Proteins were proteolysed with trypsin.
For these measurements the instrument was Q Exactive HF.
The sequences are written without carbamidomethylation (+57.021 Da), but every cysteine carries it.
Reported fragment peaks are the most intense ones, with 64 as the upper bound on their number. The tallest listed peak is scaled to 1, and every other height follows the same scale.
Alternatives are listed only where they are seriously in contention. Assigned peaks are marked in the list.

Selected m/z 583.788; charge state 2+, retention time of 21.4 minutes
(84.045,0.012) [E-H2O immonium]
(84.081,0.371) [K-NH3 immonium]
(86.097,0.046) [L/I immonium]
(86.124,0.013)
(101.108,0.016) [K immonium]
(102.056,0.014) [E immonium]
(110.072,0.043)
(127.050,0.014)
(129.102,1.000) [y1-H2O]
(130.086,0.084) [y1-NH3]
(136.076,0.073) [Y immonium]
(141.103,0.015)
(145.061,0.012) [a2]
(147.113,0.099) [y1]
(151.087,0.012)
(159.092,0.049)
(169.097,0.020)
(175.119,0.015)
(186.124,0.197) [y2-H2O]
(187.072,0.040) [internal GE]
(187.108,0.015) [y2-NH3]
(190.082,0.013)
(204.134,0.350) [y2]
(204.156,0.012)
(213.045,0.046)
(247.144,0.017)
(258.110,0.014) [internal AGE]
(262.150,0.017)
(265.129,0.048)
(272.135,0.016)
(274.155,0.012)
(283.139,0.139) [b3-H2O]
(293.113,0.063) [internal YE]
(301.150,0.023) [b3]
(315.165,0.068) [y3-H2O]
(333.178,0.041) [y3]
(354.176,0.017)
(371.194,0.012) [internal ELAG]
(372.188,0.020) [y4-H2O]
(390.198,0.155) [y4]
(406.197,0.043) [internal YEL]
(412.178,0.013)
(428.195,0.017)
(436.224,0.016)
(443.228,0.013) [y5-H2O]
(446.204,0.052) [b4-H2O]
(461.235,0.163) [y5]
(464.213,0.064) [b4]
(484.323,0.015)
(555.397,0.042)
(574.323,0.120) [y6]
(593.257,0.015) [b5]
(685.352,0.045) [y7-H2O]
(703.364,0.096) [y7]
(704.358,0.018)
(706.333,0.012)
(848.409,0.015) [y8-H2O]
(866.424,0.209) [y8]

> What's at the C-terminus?
It is lysine (K).

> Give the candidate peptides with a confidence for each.
N(+0.98)GKYELAGEGK
How sure: 99%

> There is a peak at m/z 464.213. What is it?
The peak at m/z 464.213 is the ion b4, which here means the first 4 residues (NGKY), charge 1+.

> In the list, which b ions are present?
b3, b4 and b5.

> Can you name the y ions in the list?
y1, y2, y3, y4, y5, y6, y7 and y8.

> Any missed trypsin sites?
The enzyme failed to cut after K3, giving a count of 1.